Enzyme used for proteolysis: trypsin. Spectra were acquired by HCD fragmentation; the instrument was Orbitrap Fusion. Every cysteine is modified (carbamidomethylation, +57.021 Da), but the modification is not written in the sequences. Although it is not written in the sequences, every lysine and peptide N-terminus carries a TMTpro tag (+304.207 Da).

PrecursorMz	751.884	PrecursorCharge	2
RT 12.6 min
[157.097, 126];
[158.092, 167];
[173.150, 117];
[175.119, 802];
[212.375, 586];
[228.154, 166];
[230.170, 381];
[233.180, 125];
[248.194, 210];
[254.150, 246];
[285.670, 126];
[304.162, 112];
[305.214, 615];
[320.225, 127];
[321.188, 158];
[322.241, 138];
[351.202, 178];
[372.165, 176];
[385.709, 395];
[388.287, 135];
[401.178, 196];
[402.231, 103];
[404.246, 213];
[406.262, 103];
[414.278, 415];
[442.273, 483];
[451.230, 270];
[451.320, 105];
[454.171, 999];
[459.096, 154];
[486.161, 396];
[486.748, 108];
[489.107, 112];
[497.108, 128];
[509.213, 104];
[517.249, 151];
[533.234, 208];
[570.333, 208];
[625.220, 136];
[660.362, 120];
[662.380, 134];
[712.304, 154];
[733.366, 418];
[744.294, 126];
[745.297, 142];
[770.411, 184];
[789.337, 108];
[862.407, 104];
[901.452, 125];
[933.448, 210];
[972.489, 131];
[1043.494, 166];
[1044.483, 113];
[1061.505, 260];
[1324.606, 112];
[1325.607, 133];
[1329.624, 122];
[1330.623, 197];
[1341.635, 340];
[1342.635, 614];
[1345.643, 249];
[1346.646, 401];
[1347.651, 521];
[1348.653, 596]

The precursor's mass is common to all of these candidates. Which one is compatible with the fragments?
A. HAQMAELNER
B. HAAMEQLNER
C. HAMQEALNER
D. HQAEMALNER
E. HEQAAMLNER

Answer: D (HQAEMALNER). Matching the b and y ions to the spectrum gives 7 for A, 6 for B, 8 for C, 13 for D and 8 for E.

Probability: 90%
Ion assignments: 158.092: y_1-NH3, 175.119: y_1, 304.162: y_2, 305.214: whole tag, 401.178: y_3-NH3, 414.278: a_1, 442.273: b_1, 451.230: b_5++, 486.748: b_6++, 570.333: b_2, 733.366: y_6, 770.411: b_4, 862.407: y_7, 901.452: b_5, 933.448: y_8, 972.489: b_6, 1043.494: y_9-H2O, 1044.483: y_9-NH3, 1061.505: y_9